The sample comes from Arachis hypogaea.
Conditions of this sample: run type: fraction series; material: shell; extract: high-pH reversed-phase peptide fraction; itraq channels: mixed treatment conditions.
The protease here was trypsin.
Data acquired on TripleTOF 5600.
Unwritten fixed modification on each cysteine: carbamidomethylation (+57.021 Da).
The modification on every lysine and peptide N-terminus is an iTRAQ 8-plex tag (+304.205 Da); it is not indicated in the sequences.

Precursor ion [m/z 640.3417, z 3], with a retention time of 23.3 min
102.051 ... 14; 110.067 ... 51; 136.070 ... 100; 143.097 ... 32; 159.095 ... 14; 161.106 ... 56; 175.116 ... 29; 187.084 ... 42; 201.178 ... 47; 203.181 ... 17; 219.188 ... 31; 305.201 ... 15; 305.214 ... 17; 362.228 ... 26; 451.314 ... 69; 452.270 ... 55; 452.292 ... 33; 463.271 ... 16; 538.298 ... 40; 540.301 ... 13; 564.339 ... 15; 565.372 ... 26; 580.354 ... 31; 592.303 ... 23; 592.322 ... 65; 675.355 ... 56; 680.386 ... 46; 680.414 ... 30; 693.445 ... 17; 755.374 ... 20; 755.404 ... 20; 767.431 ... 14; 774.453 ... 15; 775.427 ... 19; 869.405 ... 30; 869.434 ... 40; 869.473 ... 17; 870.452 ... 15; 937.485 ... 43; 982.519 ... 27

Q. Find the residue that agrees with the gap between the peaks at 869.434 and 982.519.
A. Measured gap 113.085 versus residue mass 113.084: a match to leucine or isoleucine (L/I).

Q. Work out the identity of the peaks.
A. 592.322: b3; 675.355: y5; 937.485: y7; 869.434: b5; 538.298: y4; 175.116: y1; 982.519: b6; 362.228: b1; 755.374: b4; 305.214: whole tag; 564.339: a3

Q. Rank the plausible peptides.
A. GTEYNLYVHSYLR (99%)

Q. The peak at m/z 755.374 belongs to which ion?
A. Ion: b4. m/z: 755.374. Corresponds to the first 4 residues (GTEY), charge 1+.

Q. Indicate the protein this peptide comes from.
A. Apyrase (Ahy_A06g029303, A0A445CT07), residues 96 to 108.

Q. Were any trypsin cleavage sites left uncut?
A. Count: 0.

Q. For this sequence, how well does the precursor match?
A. Taking 640.3370 as the calculated m/z, the error equals +7.3 ppm.